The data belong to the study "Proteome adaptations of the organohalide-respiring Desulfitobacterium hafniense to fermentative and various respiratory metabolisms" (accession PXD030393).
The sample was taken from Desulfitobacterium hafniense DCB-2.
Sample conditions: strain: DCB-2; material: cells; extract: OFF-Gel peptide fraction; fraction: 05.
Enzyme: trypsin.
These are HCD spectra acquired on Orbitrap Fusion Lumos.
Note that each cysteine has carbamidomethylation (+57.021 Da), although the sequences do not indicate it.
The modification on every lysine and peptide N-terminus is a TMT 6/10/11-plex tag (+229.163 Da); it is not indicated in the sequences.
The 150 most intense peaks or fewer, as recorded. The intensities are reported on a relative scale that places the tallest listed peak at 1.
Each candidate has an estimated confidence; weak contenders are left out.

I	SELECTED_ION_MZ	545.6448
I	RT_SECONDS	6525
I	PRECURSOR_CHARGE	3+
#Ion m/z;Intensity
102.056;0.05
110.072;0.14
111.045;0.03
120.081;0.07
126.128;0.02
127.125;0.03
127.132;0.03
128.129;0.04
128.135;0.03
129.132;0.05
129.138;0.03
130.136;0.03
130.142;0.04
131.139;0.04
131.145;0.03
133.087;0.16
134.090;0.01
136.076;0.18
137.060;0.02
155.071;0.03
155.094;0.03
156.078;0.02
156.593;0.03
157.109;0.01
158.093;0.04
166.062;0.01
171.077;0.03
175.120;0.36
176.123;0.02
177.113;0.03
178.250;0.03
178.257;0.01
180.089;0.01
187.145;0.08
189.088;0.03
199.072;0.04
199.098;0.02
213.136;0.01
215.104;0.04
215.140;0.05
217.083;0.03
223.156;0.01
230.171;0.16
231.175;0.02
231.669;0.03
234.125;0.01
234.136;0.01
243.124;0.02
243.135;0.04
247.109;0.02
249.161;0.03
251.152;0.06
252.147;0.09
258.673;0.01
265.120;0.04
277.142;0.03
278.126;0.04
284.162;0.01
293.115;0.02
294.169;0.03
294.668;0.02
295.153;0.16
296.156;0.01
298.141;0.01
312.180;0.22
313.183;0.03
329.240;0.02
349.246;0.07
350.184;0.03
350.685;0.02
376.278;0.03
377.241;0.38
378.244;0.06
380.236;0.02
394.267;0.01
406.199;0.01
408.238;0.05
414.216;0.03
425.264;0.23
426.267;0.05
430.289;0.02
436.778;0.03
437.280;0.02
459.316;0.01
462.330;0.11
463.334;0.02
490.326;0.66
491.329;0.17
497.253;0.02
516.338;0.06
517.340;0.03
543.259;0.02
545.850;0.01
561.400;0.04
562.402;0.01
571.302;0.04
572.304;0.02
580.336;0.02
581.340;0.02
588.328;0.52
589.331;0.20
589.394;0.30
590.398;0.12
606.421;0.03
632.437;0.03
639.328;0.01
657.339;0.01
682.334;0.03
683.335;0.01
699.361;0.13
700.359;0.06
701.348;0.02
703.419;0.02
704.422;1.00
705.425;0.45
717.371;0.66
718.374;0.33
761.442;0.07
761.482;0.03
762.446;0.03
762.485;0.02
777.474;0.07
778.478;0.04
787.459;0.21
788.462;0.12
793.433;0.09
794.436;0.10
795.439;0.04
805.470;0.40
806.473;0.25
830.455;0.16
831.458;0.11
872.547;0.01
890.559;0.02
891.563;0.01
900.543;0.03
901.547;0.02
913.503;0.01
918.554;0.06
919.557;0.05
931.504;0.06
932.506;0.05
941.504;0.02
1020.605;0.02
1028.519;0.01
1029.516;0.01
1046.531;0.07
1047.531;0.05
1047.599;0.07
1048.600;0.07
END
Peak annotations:
immonium E 102.056
immonium H 110.072
immonium F 120.081
tag reporter 126.128
tag reporter 127.125
tag reporter 127.132
tag reporter 128.129
tag reporter 128.135
tag reporter 129.132
tag reporter 129.138
tag reporter 130.136
tag reporter 130.142
tag reporter 131.139
tag reporter 131.145
immonium Y 136.076
y2²⁺ 156.593
y1-H2O 157.109
y1-NH3 158.093
y1 175.120
y1 M+1 176.123
internal TL-CO 187.145
internal DT-CO 189.088
internal DT-H2O 199.072
y3²⁺ 213.136
internal VD 215.104
internal TL 215.140
internal DT 217.083
internal LH-CO 223.156
intact tag 230.171
intact tag M+1 231.175
internal LE 243.135
internal LH 251.152
internal EY-CO 265.120
internal EY 293.115
y2-H2O 294.169
y2-NH3 295.153
y2-NH3 M+1 296.156
y2 312.180
y2 M+1 313.183
a1 349.246
y5-H2O²⁺ 350.184
y5-H2O²⁺ M+1 350.685
b1 377.241
b1 M+1 378.244
internal LEY 406.199
y3-NH3 408.238
internal YLH 414.216
y3 425.264
y3 M+1 426.267
a2 462.330
a2 M+1 463.334
b2 490.326
b2 M+1 491.329
internal EYLH 543.259
a3 561.400
a3 M+1 562.402
y4-NH3 571.302
y4-NH3 M+1 572.304
y4 588.328
y4 M+1 589.331
b3 589.394
b3 M+1 590.398
y5-H2O 699.361
y5-H2O M+1 700.359
b4 704.422
b4 M+1 705.425
y5 717.371
y5 M+1 718.374
a5 777.474
a5 M+1 778.478
b5-H2O 787.459
b5-H2O M+1 788.462
b5 805.470
b5 M+1 806.473
y6 830.455
y6 M+1 831.458
a6 890.559
a6 M+1 891.563
b6-H2O 900.543
b6-H2O M+1 901.547
b6 918.554
b6 M+1 919.557
y7 931.504
y7 M+1 932.506
y8-H2O 1028.519
y8-H2O M+1 1029.516
y8 1046.531
y8 M+1 1047.531
b7 1047.599
b7 M+1 1048.600
Suggested sequence: FIVDTLEYLHR
Confidence in the match: confident
Modifications: only the fixed ones
Calculated mass: 1633.9031 Da
Mass error: +5.8 ppm
Bonds covered: 10 of 10
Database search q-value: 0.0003
Source protein: DegV family protein (Dhaf_2801, B8FXA6)
Protein positions: 159-169
Organism: Desulfitobacterium hafniense
Termini: one end was not made by the enzyme